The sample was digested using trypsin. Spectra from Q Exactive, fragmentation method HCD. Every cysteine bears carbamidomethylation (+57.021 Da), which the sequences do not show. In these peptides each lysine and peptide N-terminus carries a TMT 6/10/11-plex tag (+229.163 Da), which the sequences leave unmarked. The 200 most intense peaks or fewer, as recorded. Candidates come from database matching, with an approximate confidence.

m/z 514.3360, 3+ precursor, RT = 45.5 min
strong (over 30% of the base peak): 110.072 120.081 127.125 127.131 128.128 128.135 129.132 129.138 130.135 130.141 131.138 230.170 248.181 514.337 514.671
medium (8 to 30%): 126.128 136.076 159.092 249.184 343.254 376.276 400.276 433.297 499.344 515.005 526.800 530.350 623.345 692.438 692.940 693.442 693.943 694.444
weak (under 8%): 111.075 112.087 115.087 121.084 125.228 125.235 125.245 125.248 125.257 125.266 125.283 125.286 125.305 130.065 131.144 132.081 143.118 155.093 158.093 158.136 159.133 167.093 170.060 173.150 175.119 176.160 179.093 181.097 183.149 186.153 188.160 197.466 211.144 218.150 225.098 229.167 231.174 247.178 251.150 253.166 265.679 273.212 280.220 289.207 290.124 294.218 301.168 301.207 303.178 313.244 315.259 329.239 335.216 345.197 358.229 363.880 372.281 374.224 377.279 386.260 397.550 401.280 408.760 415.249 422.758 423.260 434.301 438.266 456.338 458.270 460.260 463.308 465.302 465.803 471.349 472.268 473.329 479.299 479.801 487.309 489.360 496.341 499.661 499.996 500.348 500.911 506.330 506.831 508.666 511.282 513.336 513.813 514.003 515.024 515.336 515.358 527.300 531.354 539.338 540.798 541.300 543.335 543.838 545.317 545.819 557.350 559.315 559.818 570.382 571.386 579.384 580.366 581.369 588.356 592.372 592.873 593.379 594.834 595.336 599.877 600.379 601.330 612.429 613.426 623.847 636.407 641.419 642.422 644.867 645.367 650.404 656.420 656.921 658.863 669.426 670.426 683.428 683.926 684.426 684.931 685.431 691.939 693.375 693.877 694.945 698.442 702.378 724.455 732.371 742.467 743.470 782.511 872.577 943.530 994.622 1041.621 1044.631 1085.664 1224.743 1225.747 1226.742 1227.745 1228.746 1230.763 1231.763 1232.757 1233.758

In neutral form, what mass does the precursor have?
Computed: 1539.986 Da. Method: (m/z − 1.00728) × 3.

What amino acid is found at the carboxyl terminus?
Residue: lysine (K).

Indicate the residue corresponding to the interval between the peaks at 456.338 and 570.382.
The spacing comes out at 114.044. That corresponds to asparagine (N), residue mass 114.043.

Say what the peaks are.
376.276 is y1+, 433.297 is y2+, 530.350 is y3+, 265.679 is y3++, 400.276 is y5++, 1085.664 is y8+, 543.335 is y8++, 599.877 is y9++, 343.254 is b1+, 456.338 is b2+, 570.382 is b3+, 641.419 is b4+, 742.467 is b5+, 506.330 is b7++, 669.426 is y4-NH3+, 335.216 is y4-NH3++, 782.511 is y5-NH3+, 724.455 is b5-H2O+, 994.622 is b7-NH3+, 315.259 is a1+, 613.426 is a4+, 508.666 is precursor-NH3+++, 514.337 is precursor+++, 112.087 is immonium R-NH3, 230.170 is cleaved tag, 126.128 is reporter ion, 127.125 is reporter ion, 127.131 is reporter ion, 128.128 is reporter ion, 128.135 is reporter ion, 129.132 is reporter ion, 129.138 is reporter ion, 130.135 is reporter ion, 130.141 is reporter ion, 131.138 is reporter ion, 131.144 is reporter ion, 231.174 is cleaved tag 13C, 377.279 is y1+ 13C, 434.301 is y2+ 13C, 506.831 is b7++ 13C, 514.671 is precursor+++ 13C, 515.005 is precursor+++ 13C2, 515.336 is precursor+++ 13C3, 531.354 is y3+ 13C, 543.838 is y8++ 13C, 571.386 is b3+ 13C, 600.379 is y9++ 13C, 642.422 is b4+ 13C, 670.426 is y4-NH3+ 13C, 743.470 is b5+ 13C

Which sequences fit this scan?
{"LINATLRPGK": "firm"}

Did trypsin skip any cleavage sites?
None present.

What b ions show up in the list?
b1, b2, b3, b4, b5 and b7.